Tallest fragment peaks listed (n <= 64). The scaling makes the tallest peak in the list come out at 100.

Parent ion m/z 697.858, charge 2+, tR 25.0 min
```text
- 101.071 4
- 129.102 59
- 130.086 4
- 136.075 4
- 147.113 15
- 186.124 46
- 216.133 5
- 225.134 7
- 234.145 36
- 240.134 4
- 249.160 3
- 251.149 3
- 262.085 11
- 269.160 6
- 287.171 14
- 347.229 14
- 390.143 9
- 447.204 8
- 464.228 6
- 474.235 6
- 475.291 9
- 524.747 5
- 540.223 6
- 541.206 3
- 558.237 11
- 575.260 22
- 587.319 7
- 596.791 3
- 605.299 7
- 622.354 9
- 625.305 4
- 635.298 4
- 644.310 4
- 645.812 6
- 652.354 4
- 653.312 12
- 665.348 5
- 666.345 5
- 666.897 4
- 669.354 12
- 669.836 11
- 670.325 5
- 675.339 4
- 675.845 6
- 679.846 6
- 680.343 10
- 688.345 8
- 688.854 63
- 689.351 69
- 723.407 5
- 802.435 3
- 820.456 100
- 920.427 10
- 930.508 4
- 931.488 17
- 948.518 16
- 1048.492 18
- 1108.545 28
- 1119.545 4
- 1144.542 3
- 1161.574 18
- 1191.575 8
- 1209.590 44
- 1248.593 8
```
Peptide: GKTC[Carbamidomethyl]QPTFQLSK
Reliability: near certain
Explained intensity: 84%
Precursor neutral mass: 1393.701 Da
Fragment assignments: 147.11 -> y1 +K; 234.15 -> y2 +S; 347.23 -> y3 +L; 475.29 -> y4 +Q; 622.35 -> y5 +F; 723.41 -> y6 +T; 820.46 -> y7 +P; 948.52 -> y8 +Q; 1108.55 -> y9 +C[Carbamidomethyl]; 1209.59 -> y10 +T; 605.30 -> y10^2+; 669.35 -> y11^2+ +K; 186.12 -> b2 +GK; 287.17 -> b3 +T; 447.20 -> b4 +C[Carbamidomethyl]; 575.26 -> b5 +Q; 920.43 -> b8 +PTF; 1048.49 -> b9 +Q; 524.75 -> b9^2+; 1161.57 -> b10 +L; 1248.59 -> b11 +S; 129.10 -> y1-H2O; 130.09 -> y1-NH3; 216.13 -> y2-H2O; 802.44 -> y7-H2O; 930.51 -> y8-H2O; 931.49 -> y8-NH3; 1191.58 -> y10-H2O; 596.79 -> y10-NH3^2+; 269.16 -> b3-H2O; 558.24 -> b5-NH3; 1144.54 -> b10-NH3; 688.85 -> precursor-H2O^2+; 689.35 -> precursor-NH3^2+; 262.09 -> int. TC[Carbamidomethyl]; 390.14 -> int. TC[Carbamidomethyl]Q; 474.24 -> int. QPTF; 587.32 -> int. PTFQL; 101.07 -> immonium Q

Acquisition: Recorded for this sample: run type: standard. Fragmentation mode: HCD. Origin: chemical peptide synthesis.